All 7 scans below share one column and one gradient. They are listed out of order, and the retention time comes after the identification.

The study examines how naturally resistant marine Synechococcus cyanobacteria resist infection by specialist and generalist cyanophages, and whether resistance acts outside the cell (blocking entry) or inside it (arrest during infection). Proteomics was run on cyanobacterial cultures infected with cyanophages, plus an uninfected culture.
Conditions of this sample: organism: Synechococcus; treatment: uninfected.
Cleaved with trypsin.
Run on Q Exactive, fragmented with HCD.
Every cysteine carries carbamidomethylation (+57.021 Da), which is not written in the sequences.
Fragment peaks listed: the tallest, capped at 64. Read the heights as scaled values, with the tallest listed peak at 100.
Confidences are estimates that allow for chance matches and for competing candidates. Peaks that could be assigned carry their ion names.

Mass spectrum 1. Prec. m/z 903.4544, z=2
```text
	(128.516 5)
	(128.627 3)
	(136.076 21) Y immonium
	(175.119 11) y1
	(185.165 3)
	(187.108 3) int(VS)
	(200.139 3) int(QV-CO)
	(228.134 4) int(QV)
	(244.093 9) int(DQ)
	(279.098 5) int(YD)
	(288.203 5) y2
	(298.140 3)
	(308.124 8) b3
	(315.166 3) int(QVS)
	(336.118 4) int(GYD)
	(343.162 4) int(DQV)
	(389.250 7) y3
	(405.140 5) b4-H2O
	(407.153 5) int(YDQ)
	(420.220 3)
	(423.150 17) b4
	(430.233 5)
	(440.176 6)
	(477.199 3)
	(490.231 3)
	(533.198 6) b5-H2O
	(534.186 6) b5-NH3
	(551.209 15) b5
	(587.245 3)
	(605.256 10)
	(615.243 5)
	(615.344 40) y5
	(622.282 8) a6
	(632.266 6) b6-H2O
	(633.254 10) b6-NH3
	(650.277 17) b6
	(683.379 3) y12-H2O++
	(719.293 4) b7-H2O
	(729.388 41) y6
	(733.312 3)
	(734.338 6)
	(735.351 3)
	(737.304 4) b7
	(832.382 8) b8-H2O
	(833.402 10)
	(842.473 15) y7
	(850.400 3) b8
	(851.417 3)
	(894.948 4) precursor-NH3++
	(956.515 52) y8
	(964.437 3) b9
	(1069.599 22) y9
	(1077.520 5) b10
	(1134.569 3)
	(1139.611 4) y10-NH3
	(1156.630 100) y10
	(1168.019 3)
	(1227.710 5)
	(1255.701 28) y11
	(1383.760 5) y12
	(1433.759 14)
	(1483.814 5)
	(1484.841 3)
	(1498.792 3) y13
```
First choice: SGYDQVSININPETIR
Probability correct: 99%
Alternative assignments: none
Elution time: 157.9 minutes

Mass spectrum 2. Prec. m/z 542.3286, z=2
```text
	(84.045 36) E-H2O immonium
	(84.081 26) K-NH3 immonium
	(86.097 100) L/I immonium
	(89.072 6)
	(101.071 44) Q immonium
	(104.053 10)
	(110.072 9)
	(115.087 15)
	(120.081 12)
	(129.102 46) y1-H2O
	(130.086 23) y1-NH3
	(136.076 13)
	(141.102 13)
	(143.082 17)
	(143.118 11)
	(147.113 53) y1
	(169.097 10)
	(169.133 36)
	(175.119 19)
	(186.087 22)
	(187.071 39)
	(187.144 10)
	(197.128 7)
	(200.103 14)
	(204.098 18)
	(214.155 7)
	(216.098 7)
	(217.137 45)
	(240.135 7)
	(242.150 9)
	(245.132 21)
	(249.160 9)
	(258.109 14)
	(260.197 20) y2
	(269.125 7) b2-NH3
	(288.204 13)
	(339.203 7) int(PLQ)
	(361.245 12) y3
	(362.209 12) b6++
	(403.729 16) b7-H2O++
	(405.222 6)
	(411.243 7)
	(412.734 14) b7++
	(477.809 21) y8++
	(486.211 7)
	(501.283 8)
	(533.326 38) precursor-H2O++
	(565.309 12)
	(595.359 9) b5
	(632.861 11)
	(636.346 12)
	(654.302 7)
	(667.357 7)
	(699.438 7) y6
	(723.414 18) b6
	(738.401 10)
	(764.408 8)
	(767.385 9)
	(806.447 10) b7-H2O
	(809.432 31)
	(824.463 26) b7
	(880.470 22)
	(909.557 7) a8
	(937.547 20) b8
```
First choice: ERVPLQTLK
Probability correct: 99%
Alternative assignments: none
Elution time: 73.3 minutes

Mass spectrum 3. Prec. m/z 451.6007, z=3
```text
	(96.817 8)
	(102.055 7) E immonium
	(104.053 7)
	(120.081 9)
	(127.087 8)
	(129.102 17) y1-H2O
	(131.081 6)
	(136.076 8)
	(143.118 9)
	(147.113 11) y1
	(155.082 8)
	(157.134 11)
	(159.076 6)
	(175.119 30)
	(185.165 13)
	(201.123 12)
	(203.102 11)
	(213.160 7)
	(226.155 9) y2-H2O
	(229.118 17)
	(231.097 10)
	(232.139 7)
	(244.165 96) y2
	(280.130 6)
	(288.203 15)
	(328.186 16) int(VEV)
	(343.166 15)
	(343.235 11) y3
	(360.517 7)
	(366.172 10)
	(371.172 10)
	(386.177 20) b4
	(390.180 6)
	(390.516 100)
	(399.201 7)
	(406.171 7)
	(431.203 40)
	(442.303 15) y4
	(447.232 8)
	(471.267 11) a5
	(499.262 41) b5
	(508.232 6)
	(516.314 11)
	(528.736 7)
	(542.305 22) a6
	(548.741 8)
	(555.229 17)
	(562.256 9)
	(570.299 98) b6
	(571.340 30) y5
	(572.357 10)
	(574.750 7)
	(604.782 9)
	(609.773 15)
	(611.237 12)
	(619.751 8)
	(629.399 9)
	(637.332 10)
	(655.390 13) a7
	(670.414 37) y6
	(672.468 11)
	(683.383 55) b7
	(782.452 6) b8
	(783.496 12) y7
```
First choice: RGDGLALVEVVPK
Probability correct: 99%
Alternative assignments: none
Elution time: 137.7 minutes

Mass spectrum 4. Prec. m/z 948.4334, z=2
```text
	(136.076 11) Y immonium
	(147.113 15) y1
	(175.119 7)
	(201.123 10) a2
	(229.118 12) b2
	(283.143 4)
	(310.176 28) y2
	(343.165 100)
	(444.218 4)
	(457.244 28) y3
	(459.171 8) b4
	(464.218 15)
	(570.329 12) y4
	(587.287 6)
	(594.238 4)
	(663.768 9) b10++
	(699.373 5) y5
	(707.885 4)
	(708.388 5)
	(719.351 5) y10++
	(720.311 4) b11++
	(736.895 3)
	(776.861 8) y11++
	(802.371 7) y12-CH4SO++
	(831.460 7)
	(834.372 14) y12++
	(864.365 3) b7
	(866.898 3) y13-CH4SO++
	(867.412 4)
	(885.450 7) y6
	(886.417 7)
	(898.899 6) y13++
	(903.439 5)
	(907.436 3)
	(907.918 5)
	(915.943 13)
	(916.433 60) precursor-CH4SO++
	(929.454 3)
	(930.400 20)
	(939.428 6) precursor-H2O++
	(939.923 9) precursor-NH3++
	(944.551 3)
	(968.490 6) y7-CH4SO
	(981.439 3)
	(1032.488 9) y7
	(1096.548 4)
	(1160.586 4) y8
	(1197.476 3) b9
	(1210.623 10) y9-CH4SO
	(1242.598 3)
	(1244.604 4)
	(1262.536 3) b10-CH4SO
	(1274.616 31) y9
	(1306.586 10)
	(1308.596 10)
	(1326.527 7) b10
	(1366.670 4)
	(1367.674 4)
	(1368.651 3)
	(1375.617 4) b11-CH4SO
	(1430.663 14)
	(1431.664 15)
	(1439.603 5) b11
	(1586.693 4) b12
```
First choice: VEDDYNKM(ox)WEIFYK
Probability correct: 99%
Alternative assignments: none
Elution time: 165.0 minutes

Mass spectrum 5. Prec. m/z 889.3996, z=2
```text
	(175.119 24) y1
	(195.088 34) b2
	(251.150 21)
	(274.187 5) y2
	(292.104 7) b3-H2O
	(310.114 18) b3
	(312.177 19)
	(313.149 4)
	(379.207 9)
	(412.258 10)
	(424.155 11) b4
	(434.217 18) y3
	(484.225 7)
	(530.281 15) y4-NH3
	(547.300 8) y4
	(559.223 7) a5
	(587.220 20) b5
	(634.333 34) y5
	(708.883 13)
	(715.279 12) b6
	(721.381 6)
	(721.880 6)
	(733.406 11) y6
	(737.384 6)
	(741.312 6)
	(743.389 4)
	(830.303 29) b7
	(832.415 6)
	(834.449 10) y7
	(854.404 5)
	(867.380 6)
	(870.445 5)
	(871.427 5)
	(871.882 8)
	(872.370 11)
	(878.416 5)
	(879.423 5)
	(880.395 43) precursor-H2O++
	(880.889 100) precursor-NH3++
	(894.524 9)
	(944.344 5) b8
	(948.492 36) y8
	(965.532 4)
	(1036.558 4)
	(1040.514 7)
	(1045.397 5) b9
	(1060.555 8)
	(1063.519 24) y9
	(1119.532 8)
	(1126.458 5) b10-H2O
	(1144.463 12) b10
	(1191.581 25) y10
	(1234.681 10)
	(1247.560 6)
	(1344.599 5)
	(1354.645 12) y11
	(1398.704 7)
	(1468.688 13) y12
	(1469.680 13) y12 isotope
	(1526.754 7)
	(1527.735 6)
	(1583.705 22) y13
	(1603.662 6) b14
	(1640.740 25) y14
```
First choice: HGDNYQDNTVSLCVR
Probability correct: 99%
Alternative assignments: none
Probable co-eluting peptide: LHQSTGLSVLAADGDHR, 2+, precursor 888.95. Ions: 251.15 b2 | 312.18 y2 | 379.21 b3 | 484.23 y4 | 1040.51 y10 | 1398.70 y14 | 1526.75 y15
Elution time: 97.2 minutes

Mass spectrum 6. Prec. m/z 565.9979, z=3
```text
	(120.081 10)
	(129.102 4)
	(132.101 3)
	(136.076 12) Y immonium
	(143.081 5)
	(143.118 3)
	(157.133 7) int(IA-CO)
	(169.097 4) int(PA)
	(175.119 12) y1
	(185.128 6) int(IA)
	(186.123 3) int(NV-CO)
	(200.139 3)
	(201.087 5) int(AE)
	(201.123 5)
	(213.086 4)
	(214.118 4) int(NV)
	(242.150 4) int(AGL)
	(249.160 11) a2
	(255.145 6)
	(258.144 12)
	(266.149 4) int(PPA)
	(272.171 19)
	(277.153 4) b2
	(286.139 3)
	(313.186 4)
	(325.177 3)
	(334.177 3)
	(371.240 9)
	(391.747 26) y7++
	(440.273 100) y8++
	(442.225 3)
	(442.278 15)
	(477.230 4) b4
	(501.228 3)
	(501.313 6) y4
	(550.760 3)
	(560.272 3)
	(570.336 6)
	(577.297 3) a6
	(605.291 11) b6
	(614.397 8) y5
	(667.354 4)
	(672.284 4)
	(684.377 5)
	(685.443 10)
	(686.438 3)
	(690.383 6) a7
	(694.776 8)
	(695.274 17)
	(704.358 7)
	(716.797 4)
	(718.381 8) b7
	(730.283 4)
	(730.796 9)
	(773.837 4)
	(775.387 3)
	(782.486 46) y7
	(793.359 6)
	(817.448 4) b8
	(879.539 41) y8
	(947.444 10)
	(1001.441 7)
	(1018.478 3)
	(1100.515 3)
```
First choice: YIAEAGLVPPALLNVR
Probability correct: 99%
Alternative assignments: none
Elution time: 202.4 minutes

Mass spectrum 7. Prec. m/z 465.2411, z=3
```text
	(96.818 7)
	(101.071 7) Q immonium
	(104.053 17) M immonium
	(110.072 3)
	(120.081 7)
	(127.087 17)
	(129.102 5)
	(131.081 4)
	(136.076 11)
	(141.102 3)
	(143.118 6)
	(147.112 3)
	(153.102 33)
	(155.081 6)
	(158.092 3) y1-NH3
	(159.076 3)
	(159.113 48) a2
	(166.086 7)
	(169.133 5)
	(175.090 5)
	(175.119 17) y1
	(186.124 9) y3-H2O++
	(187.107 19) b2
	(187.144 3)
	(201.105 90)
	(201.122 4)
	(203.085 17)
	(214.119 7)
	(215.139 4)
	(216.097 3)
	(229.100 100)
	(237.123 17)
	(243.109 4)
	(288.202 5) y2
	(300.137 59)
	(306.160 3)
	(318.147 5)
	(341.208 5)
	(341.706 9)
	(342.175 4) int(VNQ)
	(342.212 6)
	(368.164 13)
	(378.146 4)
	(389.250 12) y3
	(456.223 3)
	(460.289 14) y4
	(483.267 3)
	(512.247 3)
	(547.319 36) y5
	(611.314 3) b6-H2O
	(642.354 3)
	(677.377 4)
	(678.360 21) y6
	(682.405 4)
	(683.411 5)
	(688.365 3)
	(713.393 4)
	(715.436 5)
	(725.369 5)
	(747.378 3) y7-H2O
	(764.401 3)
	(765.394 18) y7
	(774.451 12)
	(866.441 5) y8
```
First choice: SVVNQTSMSATIR
Probability correct: 99%
Alternative assignments: none
Elution time: 95.9 minutes